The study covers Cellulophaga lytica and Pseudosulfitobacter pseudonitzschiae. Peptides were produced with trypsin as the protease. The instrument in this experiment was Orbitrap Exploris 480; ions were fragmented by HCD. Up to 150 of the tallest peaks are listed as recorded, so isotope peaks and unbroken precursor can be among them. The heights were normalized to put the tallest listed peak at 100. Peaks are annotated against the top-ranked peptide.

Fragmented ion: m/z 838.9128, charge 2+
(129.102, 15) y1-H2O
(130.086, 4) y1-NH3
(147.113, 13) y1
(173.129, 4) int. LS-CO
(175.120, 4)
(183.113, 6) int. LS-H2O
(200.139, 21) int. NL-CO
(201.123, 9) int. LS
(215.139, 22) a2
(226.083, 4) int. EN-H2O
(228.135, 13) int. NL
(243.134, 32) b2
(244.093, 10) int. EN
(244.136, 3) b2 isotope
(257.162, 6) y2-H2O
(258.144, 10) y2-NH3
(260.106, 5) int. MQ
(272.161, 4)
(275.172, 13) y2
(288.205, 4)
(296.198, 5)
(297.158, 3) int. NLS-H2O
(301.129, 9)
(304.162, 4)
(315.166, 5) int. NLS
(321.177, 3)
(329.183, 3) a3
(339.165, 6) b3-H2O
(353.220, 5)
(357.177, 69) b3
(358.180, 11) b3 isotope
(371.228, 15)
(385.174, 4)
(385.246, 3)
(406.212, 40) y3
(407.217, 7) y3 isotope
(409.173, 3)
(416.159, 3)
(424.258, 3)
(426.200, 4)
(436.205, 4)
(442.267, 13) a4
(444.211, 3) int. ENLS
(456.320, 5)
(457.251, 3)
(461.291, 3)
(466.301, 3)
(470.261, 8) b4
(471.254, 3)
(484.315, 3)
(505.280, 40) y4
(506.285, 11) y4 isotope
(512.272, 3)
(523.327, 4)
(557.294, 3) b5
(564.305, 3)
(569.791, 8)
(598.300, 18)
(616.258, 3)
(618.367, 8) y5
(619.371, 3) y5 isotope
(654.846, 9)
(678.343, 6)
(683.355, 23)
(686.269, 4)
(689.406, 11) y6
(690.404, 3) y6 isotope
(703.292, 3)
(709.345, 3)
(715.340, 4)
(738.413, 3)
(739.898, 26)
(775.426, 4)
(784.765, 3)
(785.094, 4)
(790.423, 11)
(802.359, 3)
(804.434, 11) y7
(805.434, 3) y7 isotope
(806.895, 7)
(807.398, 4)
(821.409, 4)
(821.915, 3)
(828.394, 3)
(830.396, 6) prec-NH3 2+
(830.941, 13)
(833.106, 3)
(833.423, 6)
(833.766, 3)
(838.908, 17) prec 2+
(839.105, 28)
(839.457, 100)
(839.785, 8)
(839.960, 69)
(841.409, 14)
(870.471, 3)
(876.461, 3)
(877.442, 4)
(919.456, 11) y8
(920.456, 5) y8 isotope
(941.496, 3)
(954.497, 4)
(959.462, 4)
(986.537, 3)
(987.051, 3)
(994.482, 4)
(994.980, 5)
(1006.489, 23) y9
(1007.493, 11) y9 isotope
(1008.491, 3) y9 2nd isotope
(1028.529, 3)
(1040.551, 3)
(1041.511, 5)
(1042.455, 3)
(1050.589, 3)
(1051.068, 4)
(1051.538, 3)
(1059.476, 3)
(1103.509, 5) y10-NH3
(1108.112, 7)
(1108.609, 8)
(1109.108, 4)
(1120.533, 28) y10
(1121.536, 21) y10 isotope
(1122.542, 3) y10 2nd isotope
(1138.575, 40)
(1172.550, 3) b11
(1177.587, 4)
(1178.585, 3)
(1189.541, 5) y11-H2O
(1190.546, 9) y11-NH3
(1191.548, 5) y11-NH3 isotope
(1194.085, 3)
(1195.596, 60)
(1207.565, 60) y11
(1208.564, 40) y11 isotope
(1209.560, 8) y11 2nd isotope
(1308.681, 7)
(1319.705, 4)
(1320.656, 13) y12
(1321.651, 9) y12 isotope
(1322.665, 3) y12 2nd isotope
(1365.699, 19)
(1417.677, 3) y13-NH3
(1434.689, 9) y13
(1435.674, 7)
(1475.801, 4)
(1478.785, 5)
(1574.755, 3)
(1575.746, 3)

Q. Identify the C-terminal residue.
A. Lysine (K).

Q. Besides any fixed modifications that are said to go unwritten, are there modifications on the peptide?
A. No, there is none to report.

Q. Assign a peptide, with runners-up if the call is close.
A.
1. IENLSNSDDAIVMQK (confidence 99%)